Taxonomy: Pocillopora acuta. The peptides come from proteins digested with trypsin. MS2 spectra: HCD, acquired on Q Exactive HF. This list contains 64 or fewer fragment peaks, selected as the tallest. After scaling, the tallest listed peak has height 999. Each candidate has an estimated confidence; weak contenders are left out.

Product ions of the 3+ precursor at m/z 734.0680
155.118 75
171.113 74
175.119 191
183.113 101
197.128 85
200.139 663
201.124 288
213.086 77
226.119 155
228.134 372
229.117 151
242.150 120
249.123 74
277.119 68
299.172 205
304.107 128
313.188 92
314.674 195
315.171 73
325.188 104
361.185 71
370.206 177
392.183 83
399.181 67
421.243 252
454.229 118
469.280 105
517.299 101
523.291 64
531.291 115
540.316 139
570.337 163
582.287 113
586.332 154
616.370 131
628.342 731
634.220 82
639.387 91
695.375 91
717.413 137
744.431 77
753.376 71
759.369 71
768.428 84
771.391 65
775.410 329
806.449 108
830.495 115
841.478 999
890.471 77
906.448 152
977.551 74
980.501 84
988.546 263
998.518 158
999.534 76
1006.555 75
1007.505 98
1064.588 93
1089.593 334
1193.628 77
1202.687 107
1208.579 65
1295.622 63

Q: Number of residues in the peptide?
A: 20 residues long.

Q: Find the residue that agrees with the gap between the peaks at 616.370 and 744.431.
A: The step is 128.061; glutamine (Q) has residue mass 128.059 and matches it.

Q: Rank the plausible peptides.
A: NIAAVAVETEITFPQVEQLK - 99%

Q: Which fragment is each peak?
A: y4+ = 517.299, y5+ = 616.370, y6+ = 744.431, y7+ = 841.478, y7++ = 421.243, y8+ = 988.546, y9+ = 1089.593, y10+ = 1202.687, b2+ = 228.134, b3+ = 299.172, b4+ = 370.206, b5+ = 469.280, b6+ = 540.316, b7+ = 639.387, b8+ = 768.428, b10+ = 998.518, b6-NH3+ = 523.291, b10-H2O+ = 980.501, a2+ = 200.139, internal AV = 171.113, internal VE-CO = 201.124, internal PQ = 226.119, internal VE = 229.117, internal QL = 242.150, internal TF = 249.123, internal AAVA = 313.188, internal PQV = 325.188, internal PQVE = 454.229, internal PQVEQ = 582.287, internal PQVEQL = 695.375

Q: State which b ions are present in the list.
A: b2, b3, b4, b5, b6, b7, b8 and b10.